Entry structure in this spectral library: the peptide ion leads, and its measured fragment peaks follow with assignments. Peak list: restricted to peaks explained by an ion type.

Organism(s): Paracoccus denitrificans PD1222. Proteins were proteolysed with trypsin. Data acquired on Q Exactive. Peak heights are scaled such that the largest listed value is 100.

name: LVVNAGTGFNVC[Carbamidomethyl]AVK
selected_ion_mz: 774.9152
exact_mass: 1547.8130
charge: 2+
mass: [1336.667,1237.597,1123.562,1052.519,894.450,837.432,690.360,576.316,497.309,477.251,426.271,409.243,384.224,331.143,317.216,313.189,312.227,285.154,246.180,243.107,214.119,213.160,186.124,186.087,185.165,171.113,158.093,147.113,130.087,129.103,120.081]
height: [13.4,29.7,25.0,55.6,31.9,10.9,12.0,3.8,9.2,27.4,3.6,3.0,4.9,4.0,2.9,4.1,9.4,18.3,4.7,2.5,29.2,100.0,5.1,15.0,80.5,4.0,8.8,18.0,4.2,11.5,4.1]
ion: ["y13","y12","y11","y10","y8","y7","y6","y5","b5","y4","b4","b4-NH3","internal-VVNA","internal-VC[Carbamidomethyl]A","y3","internal-VVN","b3","internal-VNA","y2","internal-NAG","internal-VN","b2","internal-VN-CO","internal-NA","a2","internal-AV","internal-NA-CO","y1","y1-NH3","y1-H2O","imm(F)"]
Estimated probability: 99%

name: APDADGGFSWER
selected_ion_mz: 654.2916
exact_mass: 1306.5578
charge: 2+
mass: [1139.475,1024.453,953.412,838.388,781.360,645.773,618.771,399.150,355.160,327.166,284.125,175.119,169.098,141.102,120.081]
height: [43.5,33.4,62.0,47.4,11.0,11.9,31.4,13.6,18.0,13.7,66.8,100.0,33.1,48.2,10.6]
ion: ["y10","y9","y8","y7","y6","parent-NH3++","y11++","internal-PDAD","b4","a4","b3","y1","b2","a2","imm(F)"]
Estimated probability: 90%